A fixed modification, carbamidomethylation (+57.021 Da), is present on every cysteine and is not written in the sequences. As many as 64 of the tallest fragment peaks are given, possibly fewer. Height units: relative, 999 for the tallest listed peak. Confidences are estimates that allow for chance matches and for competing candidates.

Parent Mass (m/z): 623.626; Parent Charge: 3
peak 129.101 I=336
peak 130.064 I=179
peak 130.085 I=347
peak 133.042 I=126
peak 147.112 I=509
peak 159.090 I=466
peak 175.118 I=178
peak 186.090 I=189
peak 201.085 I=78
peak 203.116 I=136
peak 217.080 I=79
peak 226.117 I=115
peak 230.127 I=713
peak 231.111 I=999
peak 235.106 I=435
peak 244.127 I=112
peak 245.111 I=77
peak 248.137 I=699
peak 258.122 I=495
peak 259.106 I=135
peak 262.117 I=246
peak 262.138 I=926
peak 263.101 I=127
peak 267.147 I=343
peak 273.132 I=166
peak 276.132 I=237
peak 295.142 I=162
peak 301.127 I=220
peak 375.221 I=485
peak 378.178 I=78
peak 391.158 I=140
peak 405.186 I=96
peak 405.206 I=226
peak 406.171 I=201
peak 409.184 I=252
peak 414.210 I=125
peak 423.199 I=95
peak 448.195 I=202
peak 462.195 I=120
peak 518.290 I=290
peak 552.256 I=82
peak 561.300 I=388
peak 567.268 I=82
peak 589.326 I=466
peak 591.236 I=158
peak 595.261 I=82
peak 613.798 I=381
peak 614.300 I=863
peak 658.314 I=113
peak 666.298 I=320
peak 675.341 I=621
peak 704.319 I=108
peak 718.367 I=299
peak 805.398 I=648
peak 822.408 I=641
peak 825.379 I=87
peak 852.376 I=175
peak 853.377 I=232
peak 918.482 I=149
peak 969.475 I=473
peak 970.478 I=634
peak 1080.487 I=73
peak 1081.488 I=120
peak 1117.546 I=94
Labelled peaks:
* 175.118 = y1
* 405.206 = y3
* 518.290 = y4
* 589.326 = y5
* 718.367 = y6
* 805.398 = y7
* 918.482 = y8
* 263.101 = b2
* 391.158 = b3
* 462.195 = b4
* 591.236 = b5
* 704.319 = b6
* 235.106 = a2
* 133.042 = Imm-C(cam)
Possible sequences:
1. DFQAELSCLSEAITER [confident]
PTMs: only the fixed ones
Formula: C78H125N21O30S
From protein: Uncharacterized protein (LOC115573999, A0A671WVG5)
Taxon: Sparus aurata
Precursor neutral mass: 1867.856 Da
Order taken from the database: D1-F2, S7-C8, T14-E15

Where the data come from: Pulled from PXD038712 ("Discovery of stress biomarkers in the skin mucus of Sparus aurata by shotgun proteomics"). The biological source of the sample is Sparus aurata. Sample conditions: material: skin mucus; treatment: hypoxia. Protein digestion was performed with trypsin. The data come from Q Exactive.